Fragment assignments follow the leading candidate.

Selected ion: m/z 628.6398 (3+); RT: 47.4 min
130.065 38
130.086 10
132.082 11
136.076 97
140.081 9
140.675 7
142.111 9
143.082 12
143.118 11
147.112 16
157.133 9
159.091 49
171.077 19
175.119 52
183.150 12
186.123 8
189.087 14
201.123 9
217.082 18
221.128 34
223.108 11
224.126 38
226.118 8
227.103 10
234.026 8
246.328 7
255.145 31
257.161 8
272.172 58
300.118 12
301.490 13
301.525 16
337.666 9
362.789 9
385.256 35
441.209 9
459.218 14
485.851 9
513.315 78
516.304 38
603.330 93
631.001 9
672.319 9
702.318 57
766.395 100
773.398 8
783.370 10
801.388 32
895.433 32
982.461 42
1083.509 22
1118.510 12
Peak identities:
* 136.08 = imm Y
* 159.09 = imm W
* 171.08 = TS-H2O internal
* 175.12 = y1
* 186.12 = b2
* 189.09 = TS internal
* 201.12 = VT internal
* 217.08 = SE internal
* 255.15 = b3-H2O
* 272.17 = y2
* 385.26 = y3
* 441.21 = b5-H2O
* 459.22 = b5
* 516.30 = y4
* 603.33 = y5
* 702.32 = b7
* 766.40 = y6
* 773.40 = a8
* 783.37 = b8-H2O
* 801.39 = b8
* 895.43 = y7
* 982.46 = y8
* 1083.51 = y9
* 1118.51 = b11
Top candidate: KGSGEGWVTSEYSMLPR (confident)
Calculated monoisotopic mass: 1882.8883 Da | Error: +4.9 ppm | Cleavages seen: 12 of 16 | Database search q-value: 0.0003 | Protein's organism: Streptomyces peucetius | Order not shown by the fragments: K1-G2, S3-E5, G6-W7

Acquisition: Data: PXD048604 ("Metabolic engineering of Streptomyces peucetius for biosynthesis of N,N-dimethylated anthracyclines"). The sample comes from Streptomyces peucetius subsp. caesius. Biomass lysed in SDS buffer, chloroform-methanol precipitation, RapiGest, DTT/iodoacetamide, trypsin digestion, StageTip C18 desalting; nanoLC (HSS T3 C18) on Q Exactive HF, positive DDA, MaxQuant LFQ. Digestion protease: trypsin. The mass spectrometer used was Q Exactive HF, with HCD as the fragmentation method.